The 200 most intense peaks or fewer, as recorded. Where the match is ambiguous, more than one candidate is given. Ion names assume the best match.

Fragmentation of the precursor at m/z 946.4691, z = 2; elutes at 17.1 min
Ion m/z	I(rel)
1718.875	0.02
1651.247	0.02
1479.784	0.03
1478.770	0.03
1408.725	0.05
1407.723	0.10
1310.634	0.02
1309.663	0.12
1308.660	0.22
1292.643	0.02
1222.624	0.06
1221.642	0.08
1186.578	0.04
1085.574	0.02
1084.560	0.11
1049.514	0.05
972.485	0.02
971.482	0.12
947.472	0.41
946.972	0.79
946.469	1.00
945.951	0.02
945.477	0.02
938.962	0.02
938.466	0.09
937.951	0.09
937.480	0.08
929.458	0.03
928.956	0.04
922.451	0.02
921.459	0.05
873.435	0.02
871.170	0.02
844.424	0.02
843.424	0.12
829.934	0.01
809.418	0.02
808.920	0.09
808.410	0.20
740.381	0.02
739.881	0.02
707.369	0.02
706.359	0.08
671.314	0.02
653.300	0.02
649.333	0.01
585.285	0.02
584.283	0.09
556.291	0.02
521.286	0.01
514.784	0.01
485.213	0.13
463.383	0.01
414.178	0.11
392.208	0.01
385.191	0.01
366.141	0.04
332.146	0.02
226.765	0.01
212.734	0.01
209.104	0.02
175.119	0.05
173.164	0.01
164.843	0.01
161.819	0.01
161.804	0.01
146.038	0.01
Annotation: 946.469 = prec++ | 946.972 = prec++ iso1 | 947.472 = prec++ iso2 | 1308.660 = y11 | 808.410 = y14++ | 485.213 = b4 | 1309.663 = y11 iso1 | 971.482 = y8 | 843.424 = y7 | 1084.560 = y9 | 414.178 = b3 | 1407.723 = y12 | 584.283 = b5 | 937.951 = prec-NH3++ | 1221.642 = y10 | 706.359 = y6 | 937.480 = prec-H2O++ | 921.459 = b8 | 1408.725 = y12 iso1 | 175.119 = y1 | 1049.514 = b9 | 1186.578 = b10 | 1479.784 = y13 iso1 | 1478.770 = y13 | 844.424 = y7 iso1 | 585.285 = b5 iso1 | 972.485 = y8 iso1 | 671.314 = b6 | 739.881 = y13++ | 556.291 = a5 | 653.300 = b6-H2O | 740.381 = y13++ iso1 | 209.104 = internal HA | 649.333 = y5 | 521.286 = y4
Interpretation: FEHAVSHLQHGQFQAR (prob. 99%)
Modifications: none
Intensity explained: 86%
Bond coverage: 12 of 15
Protein match: Perilipin-4 (PLIN4, Q96Q06)
Position in protein: 1207-1222
Precursor neutral mass: 1890.924 Da
Order taken from the database: F1-E2, F13-A15

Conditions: Sample source (organism): Homo sapiens. Conditions of this sample: run type: fraction series; strain: Hep3B; material: cells; health: hepatocellular carcinoma; method: Q Exactive, data-dependent LC-MS/MS; fraction: fraction 9. The spectra were recorded with HCD fragmentation.